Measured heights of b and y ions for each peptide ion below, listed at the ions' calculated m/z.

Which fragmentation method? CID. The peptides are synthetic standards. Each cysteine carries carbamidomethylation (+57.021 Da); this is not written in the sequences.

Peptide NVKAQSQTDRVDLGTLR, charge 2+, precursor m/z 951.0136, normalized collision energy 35
413.251[1.0] [b4],
446.272[3.0] [y4],
541.309[6.0] [b5],
559.356[89.0] [y5],
628.341[1.0] [b6],
674.383[6.0] [y6],
680.863[1.0] [y12(2+)],
756.400[2.0] [b7],
773.452[8.0] [y7],
780.410[5.0] [y14(2+)],
844.458[3.0] [y15(2+)],
863.958[2.0] [b16(2+)],
893.992[2.0] [y16(2+)],
929.553[42.0] [y8],
972.474[14.0] [b9],
1128.576[5.0] [b10],
1227.644[3.0] [b11],
1342.671[100.0] [b12],
1455.755[2.0] [b13],
1726.908[6.0] [b16]

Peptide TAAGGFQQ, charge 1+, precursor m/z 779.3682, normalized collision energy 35
275.135[12.0] [y2],
358.172[1.0] [b5],
422.203[9.0] [y3],
479.225[5.0] [y4],
505.241[19.0] [b6],
536.246[30.0] [y5],
607.283[100.0] [y6],
633.299[64.0] [b7],
678.321[2.0] [y7]

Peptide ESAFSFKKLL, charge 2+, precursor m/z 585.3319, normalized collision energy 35
217.082[2.0] [b2],
245.186[13.0] [y2],
288.119[5.0] [b3],
324.726[2.0] [y5(2+)],
368.242[3.0] [y6(2+)],
373.281[11.0] [y3],
399.195[2.0] [b7(2+)],
435.187[2.0] [b4],
441.776[6.0] [y7(2+)],
463.243[11.0] [b8(2+)],
477.295[24.0] [y8(2+)],
501.376[25.0] [y4],
519.785[100.0] [b9(2+)],
520.811[42.0] [y9(2+)],
522.219[3.0] [b5],
648.444[10.0] [y5],
669.288[2.0] [b6],
735.476[20.0] [y6],
797.383[4.0] [b7],
882.545[10.0] [y7],
925.478[15.0] [b8],
953.582[4.0] [y8],
1038.562[3.0] [b9],
1040.614[2.0] [y9]

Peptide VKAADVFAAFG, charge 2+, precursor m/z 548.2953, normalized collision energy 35
223.108[31.0] [y2],
228.171[3.0] [b2],
243.140[1.0] [b5(2+)],
294.145[5.0] [y3],
299.208[3.0] [b3],
365.182[7.0] [y4],
366.208[2.0] [b7(2+)],
370.245[4.0] [b4],
401.727[3.0] [b8(2+)],
437.245[19.0] [b9(2+)],
485.272[14.0] [b5],
498.761[1.0] [y10(2+)],
510.779[74.0] [b10(2+)],
512.250[34.0] [y5],
584.340[36.0] [b6],
611.319[4.0] [y6],
726.346[3.0] [y7],
731.409[22.0] [b7],
802.446[22.0] [b8],
868.420[6.0] [y9],
873.483[100.0] [b9]

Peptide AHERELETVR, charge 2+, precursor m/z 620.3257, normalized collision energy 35
175.119[7.0] [y1],
209.103[30.0] [b2],
274.187[5.0] [y2],
312.148[2.0] [b5(2+)],
338.146[15.0] [b3],
368.690[2.0] [b6(2+)],
375.235[68.0] [y3],
433.212[7.0] [b7(2+)],
451.756[100.0] [y7(2+)],
483.736[18.0] [b8(2+)],
494.247[13.0] [b4],
504.278[9.0] [y4],
516.278[12.0] [y8(2+)],
533.270[15.0] [b9(2+)],
584.807[12.0] [y9(2+)],
736.374[11.0] [b6],
746.404[33.0] [y6],
865.416[81.0] [b7],
902.505[4.0] [y7],
966.464[12.0] [b8],
1031.548[2.0] [y8],
1065.532[46.0] [b9]